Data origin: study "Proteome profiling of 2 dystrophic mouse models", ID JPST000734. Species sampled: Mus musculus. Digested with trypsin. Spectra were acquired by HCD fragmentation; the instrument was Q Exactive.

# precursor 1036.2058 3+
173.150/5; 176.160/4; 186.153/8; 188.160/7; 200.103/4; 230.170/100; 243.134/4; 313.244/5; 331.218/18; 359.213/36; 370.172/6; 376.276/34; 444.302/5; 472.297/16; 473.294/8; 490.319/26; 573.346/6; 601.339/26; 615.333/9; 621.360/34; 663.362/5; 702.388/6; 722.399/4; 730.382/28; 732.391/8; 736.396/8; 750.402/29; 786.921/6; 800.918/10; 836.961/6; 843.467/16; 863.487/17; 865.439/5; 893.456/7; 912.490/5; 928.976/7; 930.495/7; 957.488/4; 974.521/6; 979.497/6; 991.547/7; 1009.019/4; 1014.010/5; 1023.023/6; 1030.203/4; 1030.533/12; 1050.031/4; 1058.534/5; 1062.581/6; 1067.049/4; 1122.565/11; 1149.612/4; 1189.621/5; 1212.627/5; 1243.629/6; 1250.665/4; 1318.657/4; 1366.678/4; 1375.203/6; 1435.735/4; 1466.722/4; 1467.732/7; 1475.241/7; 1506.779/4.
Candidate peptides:
* [TMT6plex]-ELEEISE[Methyl]RLEEAGGATSAQIEMNK[TMT6plex] [75%]
* [TMT6plex]-ELEEISER[Methyl]LEEAGGATSAQIEMNK[TMT6plex] [10%]
Neutral mass: 3105.596 Da
Explained peaks (top candidate): 376.28 (y1+), 490.32 (y2+), 621.36 (y3+), 750.40 (y4+), 863.49 (y5+), 991.55 (y6+), 1062.58 (y7+), 1149.61 (y8+), 1250.67 (y9+), 1435.74 (y12+), 1506.78 (y13+), 359.21 (b1+), 472.30 (b2+), 601.34 (b3+), 730.38 (b4+), 843.47 (b5+), 930.50 (b6+), 615.33 (b8++), 736.40 (b10++), 800.92 (b11++), 893.46 (b14++), 928.98 (b15++), 979.50 (b16++), 1023.02 (b17++), 1058.53 (b18++), 1122.57 (b19++), 1243.63 (b21++), 473.29 (y2-NH3+), 732.39 (y4-H2O+), 974.52 (y6-NH3+), 1009.02 (y17-NH3++), 912.49 (b6-H2O+), 1212.63 (b8-NH3+), 663.36 (b9-NH3++), 1014.01 (b17-H2O++), 1050.03 (b18-NH3++), 331.22 (a1+), 444.30 (a2+), 573.35 (a3+), 702.39 (a4+), 1030.20 (prec-H2O+++), 1030.53 (prec-NH3+++), 200.10 (internal AQ), 243.13 (internal LE), 230.17 (tag ion)